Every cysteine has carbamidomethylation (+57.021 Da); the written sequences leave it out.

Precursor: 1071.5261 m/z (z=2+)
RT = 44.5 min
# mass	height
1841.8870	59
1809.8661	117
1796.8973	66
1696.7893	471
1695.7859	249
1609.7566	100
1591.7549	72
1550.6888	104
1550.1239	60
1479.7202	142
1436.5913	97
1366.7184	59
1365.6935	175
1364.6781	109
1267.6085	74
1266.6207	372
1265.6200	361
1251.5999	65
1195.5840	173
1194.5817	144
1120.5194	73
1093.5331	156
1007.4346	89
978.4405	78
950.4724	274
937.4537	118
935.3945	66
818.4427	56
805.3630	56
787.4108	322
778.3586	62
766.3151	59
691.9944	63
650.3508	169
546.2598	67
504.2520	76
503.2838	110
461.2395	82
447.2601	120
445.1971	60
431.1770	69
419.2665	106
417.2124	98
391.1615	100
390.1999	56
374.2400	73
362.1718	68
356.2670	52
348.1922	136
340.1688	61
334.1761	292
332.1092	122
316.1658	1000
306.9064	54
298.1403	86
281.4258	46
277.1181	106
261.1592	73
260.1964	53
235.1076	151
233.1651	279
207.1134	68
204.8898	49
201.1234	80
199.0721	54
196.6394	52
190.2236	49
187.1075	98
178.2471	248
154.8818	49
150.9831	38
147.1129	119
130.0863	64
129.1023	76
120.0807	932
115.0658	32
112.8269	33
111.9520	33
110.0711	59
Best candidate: VSFISEDVATE(me)YHFENIK
Conf.: 90%
Mods: methylation on E11; Elemental formula: C98H144N22O32; Error: +2.8 ppm; Bonds covered: 15 of 17; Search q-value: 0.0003; Neutral mass: 2141.038 Da; Residues the ladder does not order: V1-S2, S5-E6
Fragment ions:
| m/z | ion |
|---|---|
| 147.1129 | y1 |
| 260.1964 | y2 |
| 374.2400 | y3 |
| 503.2838 | y4 |
| 650.3508 | y5 |
| 787.4108 | y6 |
| 950.4724 | y7 |
| 1093.5331 | y8 |
| 1194.5817 | y9 |
| 1265.6200 | y10 |
| 1364.6781 | y11 |
| 1479.7202 | y12 |
| 1695.7859 | y14 |
| 187.1075 | b2 |
| 334.1761 | b3 |
| 447.2601 | b4 |
| 778.3586 | b7 |
| 129.1023 | y1-H2O |
| 130.0863 | y1-NH3 |
| 316.1658 | b3-H2O |
| 419.2665 | a4 |
| 201.1234 | internal-IS |
| 207.1134 | internal-SF-CO |
| 233.1651 | internal-FI-CO |
| 235.1076 | internal-SF |
| 261.1592 | internal-FI |
| 277.1181 | internal-FE |
| 332.1092 | internal-SED |
| 348.1922 | internal-SFI |
| 391.1615 | internal-FEN |
| 431.1770 | internal-SEDV |
| 110.0711 | immonium H |
| 120.0807 | immonium F |
| 1195.5840 | y9 M+1 |
| 1266.6207 | y10 M+1 |
| 1696.7893 | y14 M+1 |

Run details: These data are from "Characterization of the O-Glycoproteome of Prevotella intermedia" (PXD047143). The material is from Prevotella intermedia ATCC 25611 = DSM 20706. Recorded for this sample: strain: ATCC 25611. Digestion: trypsin. Acquisition was done on Orbitrap Fusion Lumos.